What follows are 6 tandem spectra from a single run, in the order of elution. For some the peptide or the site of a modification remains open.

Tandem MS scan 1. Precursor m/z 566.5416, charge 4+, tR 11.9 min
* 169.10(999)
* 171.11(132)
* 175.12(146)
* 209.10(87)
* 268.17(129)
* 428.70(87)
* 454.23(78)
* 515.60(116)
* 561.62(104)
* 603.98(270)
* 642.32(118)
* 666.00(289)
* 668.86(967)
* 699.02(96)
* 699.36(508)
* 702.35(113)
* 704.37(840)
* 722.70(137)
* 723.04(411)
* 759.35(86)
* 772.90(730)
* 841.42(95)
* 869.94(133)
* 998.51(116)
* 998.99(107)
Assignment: PAVADAGHHAPARNPVAEQQAR [99%]
Mods: none | Theoretical neutral mass: 2262.1366 Da | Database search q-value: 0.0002 | Protein match: Chemoreceptor McpA (mcpA, Q00986) | Species: Caulobacter vibrioides | Neutral mass: 2262.137 Da
Labelled peaks: 169.10 [b2] | 171.11 [internal-AV] | 175.12 [y1] | 209.10 [internal-HA] | 268.17 [b3] | 428.70 [b9^2] | 454.23 [b5] | 515.60 [y14^3] | 603.98 [y17^3] | 642.32 [y18^3] | 666.00 [y19^3] | 668.86 [y12^2] | 699.02 [y20^3] | 702.35 [y6] | 704.37 [y13^2] | 722.70 [y21^3] | 772.90 [y14^2] | 841.42 [y15^2] | 869.94 [y16^2] | 998.51 [y19^2]

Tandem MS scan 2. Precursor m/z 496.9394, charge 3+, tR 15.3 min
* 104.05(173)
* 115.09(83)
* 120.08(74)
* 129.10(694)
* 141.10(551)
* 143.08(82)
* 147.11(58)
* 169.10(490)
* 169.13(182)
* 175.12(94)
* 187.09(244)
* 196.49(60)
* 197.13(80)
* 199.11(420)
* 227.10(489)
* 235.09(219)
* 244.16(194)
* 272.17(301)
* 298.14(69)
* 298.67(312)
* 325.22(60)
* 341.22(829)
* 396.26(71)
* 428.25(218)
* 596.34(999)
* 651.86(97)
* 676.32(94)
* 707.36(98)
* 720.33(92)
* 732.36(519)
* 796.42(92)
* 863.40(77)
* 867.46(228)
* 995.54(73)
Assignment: APEPVKAAEPASPPK [99%]
Mods: none | Theoretical neutral mass: 1487.7984 Da | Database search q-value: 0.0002 | Protein match: Esterase lipase family protein FzeB (fzeB, A0A0H3CDE1) | Species: Caulobacter vibrioides | Neutral mass: 1487.796 Da
Labelled peaks: 115.09 [internal-AA-CO] | 129.10 [y1-H2O] | 141.10 [a2] | 143.08 [internal-AA] | 147.11 [y1] | 169.10 [b2] | 169.13 [internal-PV-CO] | 197.13 [internal-PV] | 199.11 [internal-PE-CO] | 227.10 [internal-PE] | 244.16 [y2] | 298.14 [b3] | 298.67 [y6^2] | 325.22 [internal-PVK] | 341.22 [y3] | 396.26 [internal-PVKA] | 428.25 [y4] | 596.34 [y6] | 651.86 [y13-H2O^2] | 707.36 [y7-H2O] | 796.42 [y8] | 867.46 [y9]

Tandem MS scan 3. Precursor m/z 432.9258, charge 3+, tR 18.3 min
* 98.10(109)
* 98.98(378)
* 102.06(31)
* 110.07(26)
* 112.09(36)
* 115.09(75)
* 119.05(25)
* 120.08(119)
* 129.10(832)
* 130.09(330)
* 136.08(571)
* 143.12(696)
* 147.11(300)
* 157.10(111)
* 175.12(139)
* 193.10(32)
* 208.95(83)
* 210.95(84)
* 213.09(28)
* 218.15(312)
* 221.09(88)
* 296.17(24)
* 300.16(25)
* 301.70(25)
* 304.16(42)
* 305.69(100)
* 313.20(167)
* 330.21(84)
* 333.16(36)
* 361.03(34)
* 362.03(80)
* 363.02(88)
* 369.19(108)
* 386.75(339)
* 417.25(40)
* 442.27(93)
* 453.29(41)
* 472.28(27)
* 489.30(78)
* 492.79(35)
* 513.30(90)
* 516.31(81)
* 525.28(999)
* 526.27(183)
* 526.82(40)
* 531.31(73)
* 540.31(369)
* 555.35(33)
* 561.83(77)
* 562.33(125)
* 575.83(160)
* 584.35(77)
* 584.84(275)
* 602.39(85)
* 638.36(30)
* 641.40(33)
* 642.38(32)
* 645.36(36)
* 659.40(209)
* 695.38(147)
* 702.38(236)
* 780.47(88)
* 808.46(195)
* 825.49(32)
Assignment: GVRPDLGLK(me)EAK [60%]; alternatively GVRPDLGLKE(me)AK [30%]
Too few site-determining ions to place the modification firmly.
Protein match: Large ribosomal subunit protein bL12 (rplL, B8GZW2) | Species: Caulobacter vibrioides | Neutral mass: 1295.756 Da
Labelled peaks, assuming the first: 102.06 [immonium E] | 112.09 [immonium R-NH3] | 129.10 [a2] | 130.09 [y1-NH3] | 147.11 [y1] | 157.10 [b2] | 213.09 [internal-PD] | 218.15 [y2] | 296.17 [b3-NH3] | 301.70 [y5^2] | 313.20 [b3] | 330.21 [y6^2] | 369.19 [internal-RPD] | 386.75 [y7^2] | 442.27 [internal-GLK(me)E] | 489.30 [y4] | 492.79 [y9^2] | 525.28 [b5] | 531.31 [b10-H2O^2] | 540.31 [b10^2] | 561.83 [y10-H2O^2] | 562.33 [y10-NH3^2] | 575.83 [b11^2] | 602.39 [y5] | 638.36 [b6] | 641.40 [y6-H2O] | 642.38 [y6-NH3] | 659.40 [y6] | 695.38 [b7] | 780.47 [a8] | 808.46 [b8]

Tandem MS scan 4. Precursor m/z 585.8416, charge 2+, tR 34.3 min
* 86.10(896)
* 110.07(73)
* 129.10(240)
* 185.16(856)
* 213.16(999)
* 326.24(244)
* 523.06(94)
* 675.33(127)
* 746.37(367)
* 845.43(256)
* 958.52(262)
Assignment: LVIVVDPMLAT [40%]; alternatively another sequence or form [60%]
Neutral mass: 1169.669 Da
Labelled peaks: 86.10 [immonium L/I] | 185.16 [a2] | 213.16 [b2] | 326.24 [b3] | 746.37 [y7] | 845.43 [y8] | 958.52 [y9]

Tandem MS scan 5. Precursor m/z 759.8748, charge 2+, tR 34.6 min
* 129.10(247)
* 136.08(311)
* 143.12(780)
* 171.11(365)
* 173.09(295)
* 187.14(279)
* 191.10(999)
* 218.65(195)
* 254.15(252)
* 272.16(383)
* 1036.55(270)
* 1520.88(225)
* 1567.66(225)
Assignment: GITINTAHVEYETA [90%]
Mods: none | Theoretical neutral mass: 1517.7362 Da | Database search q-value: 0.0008 | Protein match: Elongation factor Tu (tufA, Q99QM0) | Species: Caulobacter vibrioides | Neutral mass: 1517.735 Da
Labelled peaks: 136.08 [immonium Y] | 143.12 [a2] | 171.11 [b2] | 173.09 [y2-H2O] | 191.10 [y2] | 254.15 [b3-H2O] | 272.16 [b3] | 1036.55 [b10]

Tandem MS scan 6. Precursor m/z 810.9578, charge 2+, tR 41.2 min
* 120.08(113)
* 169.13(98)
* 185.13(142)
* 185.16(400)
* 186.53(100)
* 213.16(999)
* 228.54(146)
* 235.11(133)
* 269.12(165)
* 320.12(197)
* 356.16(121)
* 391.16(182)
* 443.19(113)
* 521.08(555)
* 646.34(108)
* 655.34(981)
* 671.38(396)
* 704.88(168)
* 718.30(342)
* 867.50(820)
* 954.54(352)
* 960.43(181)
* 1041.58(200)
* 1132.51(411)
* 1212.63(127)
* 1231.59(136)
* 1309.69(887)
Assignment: VIVPGNSSPVPALSAGR [90%]
Mods: none | Theoretical neutral mass: 1619.8995 Da | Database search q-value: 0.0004 | Protein match: NADH-quinone oxidoreductase subunit B (nuoB, B8GWV5) | Species: Caulobacter vibrioides | Neutral mass: 1619.901 Da
Labelled peaks: 185.13 [internal-AL] | 185.16 [a2] | 213.16 [b2] | 269.12 [internal-PGN] | 356.16 [internal-PGNS] | 443.19 [internal-PGNSS] | 646.34 [y14-H2O^2] | 655.34 [y14^2] | 671.38 [y7] | 704.88 [y15^2] | 867.50 [y9] | 954.54 [y10] | 1041.58 [y11] | 1212.63 [y13] | 1309.69 [y14]

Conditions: Source organism: Caulobacter vibrioides. Experimental condition: strain: NA1000 derivative; material: cells; extract: anti-FLAG co-immunoprecipitation after formaldehyde crosslinking. Peptides were produced with trypsin as the protease. Mass spectrometer Q Exactive Plus, fragmentation HCD.